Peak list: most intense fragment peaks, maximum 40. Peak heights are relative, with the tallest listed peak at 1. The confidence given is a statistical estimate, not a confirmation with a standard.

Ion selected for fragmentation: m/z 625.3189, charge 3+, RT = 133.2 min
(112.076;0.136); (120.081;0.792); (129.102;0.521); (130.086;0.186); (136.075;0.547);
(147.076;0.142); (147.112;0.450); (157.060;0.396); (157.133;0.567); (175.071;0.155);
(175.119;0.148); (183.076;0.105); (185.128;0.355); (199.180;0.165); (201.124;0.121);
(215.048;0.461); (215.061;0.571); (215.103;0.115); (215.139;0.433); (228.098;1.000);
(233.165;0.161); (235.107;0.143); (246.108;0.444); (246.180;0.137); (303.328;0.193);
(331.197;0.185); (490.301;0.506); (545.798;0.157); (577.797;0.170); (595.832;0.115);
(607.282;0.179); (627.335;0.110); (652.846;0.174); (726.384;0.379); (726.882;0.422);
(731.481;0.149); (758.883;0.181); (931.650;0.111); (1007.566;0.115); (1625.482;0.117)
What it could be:
- SSAIFDVM[Oxidation]EM[Oxidation]LKPFVK, secure
Modified residues: oxidation on M8 and oxidation on M10
Molecular formula: C85H136N18O25S2
Precursor mass error: -0.9 ppm
Share of listed intensity explained: 56%
Backbone bonds with an ion: 9 of 15
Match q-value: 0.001
Precursor neutral mass: 1872.935 Da
Fragment matches: 120.081 immonium F; 129.102 y1-H2O+; 130.086 y1-NH3+; 147.076 a2+; 147.112 y1+; 157.060 b2-H2O+; 157.133 internal AI-CO; 175.071 b2+; 185.128 internal AI; 215.103 internal DV; 228.098 b3-H2O+; 246.108 b3+; 246.180 y2+; 490.301 y4+; 545.798 y9-CH4SO++; 577.797 y9++; 627.335 y10++; 731.481 y6+; 1007.566 y8+

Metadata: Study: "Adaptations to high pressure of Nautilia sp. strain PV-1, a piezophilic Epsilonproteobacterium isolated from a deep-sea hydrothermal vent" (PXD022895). The sample was prepared from Nautilia sp. PV-1. Sample conditions: strain: PV-1; material: cells; genome: NZ_CP026530. The protein sample was treated with trypsin for digestion. MS used: Q Exactive HF.